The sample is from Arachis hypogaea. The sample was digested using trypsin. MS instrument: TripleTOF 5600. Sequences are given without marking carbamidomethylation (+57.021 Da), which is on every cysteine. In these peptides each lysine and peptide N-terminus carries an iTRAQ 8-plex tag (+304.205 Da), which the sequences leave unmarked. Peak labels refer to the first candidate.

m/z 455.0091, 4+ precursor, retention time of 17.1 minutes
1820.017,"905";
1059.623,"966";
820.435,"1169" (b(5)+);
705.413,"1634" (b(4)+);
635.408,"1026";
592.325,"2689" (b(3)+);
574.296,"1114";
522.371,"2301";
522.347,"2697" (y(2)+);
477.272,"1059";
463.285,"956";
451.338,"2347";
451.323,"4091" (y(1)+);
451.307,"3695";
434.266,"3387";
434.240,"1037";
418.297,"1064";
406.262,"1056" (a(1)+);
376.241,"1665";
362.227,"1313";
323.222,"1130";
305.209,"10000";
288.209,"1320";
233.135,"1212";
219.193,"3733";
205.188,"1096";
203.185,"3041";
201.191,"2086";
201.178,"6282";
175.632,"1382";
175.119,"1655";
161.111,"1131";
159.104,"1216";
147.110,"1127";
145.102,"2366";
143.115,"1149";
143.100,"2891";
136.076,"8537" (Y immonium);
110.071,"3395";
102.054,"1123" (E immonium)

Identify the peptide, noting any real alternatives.
ETGLDQYAIAK
ID confidence: high

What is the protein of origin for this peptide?
CCT-theta (Ahy_A10g046958, A0A445B155), residues 434 to 444.

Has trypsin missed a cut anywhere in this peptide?
Missed sites: 0.

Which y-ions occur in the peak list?
y1 and y2.

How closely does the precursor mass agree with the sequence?
The computed m/z is 455.0121; the error is therefore -6.5 ppm.